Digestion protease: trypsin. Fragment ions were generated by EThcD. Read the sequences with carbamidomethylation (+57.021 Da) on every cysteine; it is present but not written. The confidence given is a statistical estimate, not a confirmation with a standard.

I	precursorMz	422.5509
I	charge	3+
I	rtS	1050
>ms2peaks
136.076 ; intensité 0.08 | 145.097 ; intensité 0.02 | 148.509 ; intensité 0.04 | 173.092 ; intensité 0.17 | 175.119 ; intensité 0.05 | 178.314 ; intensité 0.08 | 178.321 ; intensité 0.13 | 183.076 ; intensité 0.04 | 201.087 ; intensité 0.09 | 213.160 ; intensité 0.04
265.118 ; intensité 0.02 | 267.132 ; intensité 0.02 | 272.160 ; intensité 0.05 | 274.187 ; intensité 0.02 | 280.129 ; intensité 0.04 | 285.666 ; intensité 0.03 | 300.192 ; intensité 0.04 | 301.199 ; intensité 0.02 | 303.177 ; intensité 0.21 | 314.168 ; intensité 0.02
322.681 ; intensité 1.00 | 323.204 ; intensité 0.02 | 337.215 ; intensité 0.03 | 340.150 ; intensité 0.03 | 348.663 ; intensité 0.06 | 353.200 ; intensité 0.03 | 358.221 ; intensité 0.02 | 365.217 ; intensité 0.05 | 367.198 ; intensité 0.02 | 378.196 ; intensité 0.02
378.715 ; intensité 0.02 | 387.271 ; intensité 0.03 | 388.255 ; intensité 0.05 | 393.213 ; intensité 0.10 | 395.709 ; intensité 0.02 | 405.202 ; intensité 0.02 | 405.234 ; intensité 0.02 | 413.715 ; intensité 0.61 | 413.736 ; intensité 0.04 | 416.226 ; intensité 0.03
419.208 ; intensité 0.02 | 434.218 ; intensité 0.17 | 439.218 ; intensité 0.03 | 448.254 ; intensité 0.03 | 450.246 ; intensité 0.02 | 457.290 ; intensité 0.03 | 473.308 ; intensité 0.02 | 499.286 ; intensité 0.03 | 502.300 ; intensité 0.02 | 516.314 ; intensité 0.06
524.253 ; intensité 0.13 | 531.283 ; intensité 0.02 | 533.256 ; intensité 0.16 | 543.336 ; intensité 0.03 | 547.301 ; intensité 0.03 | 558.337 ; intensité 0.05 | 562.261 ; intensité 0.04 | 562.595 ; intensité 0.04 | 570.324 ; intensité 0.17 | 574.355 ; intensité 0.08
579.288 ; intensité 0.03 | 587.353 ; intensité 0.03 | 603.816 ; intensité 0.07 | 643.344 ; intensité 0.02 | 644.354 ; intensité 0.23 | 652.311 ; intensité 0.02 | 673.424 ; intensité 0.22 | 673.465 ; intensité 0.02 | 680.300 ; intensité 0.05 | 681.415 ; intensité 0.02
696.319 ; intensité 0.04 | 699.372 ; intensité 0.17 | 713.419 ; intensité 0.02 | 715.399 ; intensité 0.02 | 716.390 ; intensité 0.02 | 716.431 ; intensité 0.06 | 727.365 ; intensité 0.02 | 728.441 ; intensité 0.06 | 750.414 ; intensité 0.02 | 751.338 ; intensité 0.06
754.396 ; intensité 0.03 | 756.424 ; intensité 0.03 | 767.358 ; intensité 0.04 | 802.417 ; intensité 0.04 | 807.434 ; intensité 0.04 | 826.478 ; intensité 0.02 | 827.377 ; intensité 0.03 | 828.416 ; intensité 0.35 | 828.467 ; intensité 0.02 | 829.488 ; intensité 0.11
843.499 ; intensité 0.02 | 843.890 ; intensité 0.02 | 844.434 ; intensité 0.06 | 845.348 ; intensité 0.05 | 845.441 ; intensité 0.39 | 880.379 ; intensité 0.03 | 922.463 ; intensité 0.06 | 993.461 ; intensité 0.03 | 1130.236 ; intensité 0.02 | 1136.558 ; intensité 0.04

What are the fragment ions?
533.256 y(5), 267.132 y(5)^2+, 696.319 y(6), 348.663 y(6)^2+, 767.358 y(7), 680.300 z(6), 751.338 z(7), 880.379 z(8), 993.461 z(9), 499.286 b(4), 570.324 b(5), 285.666 b(5)^2+, 367.198 b(6)^2+, 395.709 b(7)^2+, 274.187 c(2), 387.271 c(3), 516.314 c(4), 587.353 c(5), 750.414 c(6), 807.434 c(7), 922.463 c(8), 1136.558 c(10), 340.150 y(6)-NH3^2+, 136.076 immonium Y

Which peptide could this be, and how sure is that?
- KQLEAYGDDVK (almost certain, 99%)
Likely interfering peptide: TAVTVQVK, charge 2, m/z 423.26; its peaks: 173.092 b(2), 272.160 b(3), 473.308 y(4), 574.355 y(5), 673.424 y(6)